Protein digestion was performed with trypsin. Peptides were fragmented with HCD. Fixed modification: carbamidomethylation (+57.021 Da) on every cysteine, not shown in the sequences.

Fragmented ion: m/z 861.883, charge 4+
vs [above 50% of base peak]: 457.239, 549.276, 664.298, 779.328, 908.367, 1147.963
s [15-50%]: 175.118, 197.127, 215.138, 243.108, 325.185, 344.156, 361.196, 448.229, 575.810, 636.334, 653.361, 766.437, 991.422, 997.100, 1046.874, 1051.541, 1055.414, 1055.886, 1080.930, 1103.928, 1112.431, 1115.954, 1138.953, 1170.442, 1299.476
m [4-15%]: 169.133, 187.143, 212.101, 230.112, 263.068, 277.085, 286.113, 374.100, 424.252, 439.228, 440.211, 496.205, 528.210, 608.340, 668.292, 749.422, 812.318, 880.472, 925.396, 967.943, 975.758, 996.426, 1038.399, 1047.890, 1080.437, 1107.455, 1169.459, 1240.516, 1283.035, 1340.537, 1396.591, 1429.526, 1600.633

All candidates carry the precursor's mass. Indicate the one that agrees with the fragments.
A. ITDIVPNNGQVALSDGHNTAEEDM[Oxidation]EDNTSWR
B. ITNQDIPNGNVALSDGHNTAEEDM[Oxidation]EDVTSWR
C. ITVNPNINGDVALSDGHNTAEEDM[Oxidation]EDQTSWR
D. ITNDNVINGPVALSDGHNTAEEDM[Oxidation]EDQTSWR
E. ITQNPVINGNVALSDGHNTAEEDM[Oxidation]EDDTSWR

E
The counts of b and y ions that match are 7 for A, 6 for B, 5 for C, 5 for D and 23 for E.

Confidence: firm, 99%
Fragment annotation:
y1+ 175.118
a2+ 187.143
b2-H2O+ 197.127
int NP 212.101
b2+ 215.138
int TQ 230.112
int QN 243.108
int DM[Oxidation] 263.068
int M[Oxidation]E 277.085
int NGN 286.113
b3-H2O+ 325.185
int TQN 344.156
y2+ 361.196
int NPVI 424.252
b4-H2O+ 439.228
b4-NH3+ 440.211
y3+ 448.229
b4+ 457.239
y8-CH4SO++ 496.205
y8++ 528.210
y4+ 549.276
b6-NH3+ 636.334
b6+ 653.361
y5+ 664.298
b7-NH3+ 749.422
b7+ 766.437
y6+ 779.328
b8+ 880.472
y7+ 908.367
y8-NH3+ 1038.399
y18-H2O++ 1046.874
b10+ 1051.541
y8+ 1055.414
y18++ 1055.886
y19-CH4SO++ 1080.437
y19-CH4SO++ isotope 1080.930
y19-NH3++ 1103.928
y19++ 1112.431
y20-CH4SO++ 1115.954
y20-H2O++ 1138.953
y20++ 1147.963
y9+ 1170.442
y23++ 1283.035
y10+ 1299.476
y25++ 1396.591
y13+ 1600.633